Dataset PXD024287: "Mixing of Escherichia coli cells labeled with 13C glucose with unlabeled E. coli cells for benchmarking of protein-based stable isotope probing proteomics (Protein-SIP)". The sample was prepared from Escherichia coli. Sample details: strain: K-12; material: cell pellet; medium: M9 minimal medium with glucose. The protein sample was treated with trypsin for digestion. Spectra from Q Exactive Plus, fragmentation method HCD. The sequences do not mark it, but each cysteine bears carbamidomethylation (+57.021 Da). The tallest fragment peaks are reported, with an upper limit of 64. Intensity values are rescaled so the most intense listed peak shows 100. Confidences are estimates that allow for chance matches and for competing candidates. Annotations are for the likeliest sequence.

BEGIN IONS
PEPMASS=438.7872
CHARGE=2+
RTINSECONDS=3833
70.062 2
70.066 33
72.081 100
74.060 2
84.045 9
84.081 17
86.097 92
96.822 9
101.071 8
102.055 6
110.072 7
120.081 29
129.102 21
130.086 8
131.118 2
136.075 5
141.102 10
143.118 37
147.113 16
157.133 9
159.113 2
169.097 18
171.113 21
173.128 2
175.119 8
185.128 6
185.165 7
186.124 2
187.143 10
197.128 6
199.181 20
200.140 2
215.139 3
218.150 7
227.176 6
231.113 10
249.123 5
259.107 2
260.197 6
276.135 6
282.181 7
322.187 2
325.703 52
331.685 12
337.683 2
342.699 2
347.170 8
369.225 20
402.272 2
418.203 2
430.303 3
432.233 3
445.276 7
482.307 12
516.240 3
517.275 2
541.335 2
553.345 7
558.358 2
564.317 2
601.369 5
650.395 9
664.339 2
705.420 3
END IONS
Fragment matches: 175.119 y1 | 369.225 y3 | 482.307 y4 | 553.345 y5 | 650.395 y6 | 325.703 y6++ | 227.176 b2 | 199.181 a2 | 282.181 int LPA | 70.066 immonium P | 86.097 immonium L/I
Putative peptide: ILPALPPR, very strong, 99%
Explained intensity: 36% | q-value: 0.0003 | Protein: Type II NADH:quinone oxidoreductase (ndh, P00393) | Taxon: Escherichia coli | Neutral mass: 875.560 Da